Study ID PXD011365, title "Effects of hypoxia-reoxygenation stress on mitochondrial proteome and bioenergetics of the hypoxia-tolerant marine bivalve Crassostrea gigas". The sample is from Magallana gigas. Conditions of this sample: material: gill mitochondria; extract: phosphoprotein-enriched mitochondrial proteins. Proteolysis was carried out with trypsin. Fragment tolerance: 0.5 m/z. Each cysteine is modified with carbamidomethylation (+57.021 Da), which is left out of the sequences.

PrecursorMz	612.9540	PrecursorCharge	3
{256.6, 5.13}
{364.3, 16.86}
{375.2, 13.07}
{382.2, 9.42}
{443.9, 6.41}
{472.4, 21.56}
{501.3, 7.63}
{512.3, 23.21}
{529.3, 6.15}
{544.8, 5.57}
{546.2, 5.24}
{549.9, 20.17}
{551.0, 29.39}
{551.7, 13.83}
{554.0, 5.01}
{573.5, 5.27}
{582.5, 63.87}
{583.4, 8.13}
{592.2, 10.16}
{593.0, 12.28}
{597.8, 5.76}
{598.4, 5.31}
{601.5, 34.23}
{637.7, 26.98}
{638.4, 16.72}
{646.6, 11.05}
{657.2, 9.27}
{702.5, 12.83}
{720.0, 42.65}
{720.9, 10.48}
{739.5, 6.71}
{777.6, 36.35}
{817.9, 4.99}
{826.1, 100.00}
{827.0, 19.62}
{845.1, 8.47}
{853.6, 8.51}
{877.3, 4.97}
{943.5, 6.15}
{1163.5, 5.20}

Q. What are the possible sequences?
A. WPDFQGYGFNLHAER
Probability: 99%

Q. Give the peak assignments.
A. 256.6 is y(4)++ | 375.2 is y(3) | 443.9 is y(7)++ | 472.4 is y(8)++ | 512.3 is y(4) | 544.8 is y(9)-H2O++ | 546.2 is b(4) | 549.9 is b(9)++ | 551.0 is y(14)+++ | 554.0 is y(9)++ | 582.5 is y(10)++ | 597.8 is b(10)-H2O++ | 646.6 is y(11)++ | 657.2 is b(5)-NH3 | 720.0 is y(12)++ | 739.5 is y(6) | 777.6 is y(13)++ | 826.1 is y(14)++ | 877.3 is b(7)-NH3 | 943.5 is y(8) | 1163.5 is y(10)

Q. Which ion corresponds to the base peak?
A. m/z 826.1, ion y(14)++, the last 14 residues (PDFQGYGFNLHAER), charge 2+.

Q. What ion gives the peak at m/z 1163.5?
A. Peak m/z 1163.5 -> y(10): the last 10 residues (GYGFNLHAER), charge 1+.

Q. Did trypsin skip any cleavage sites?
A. None present.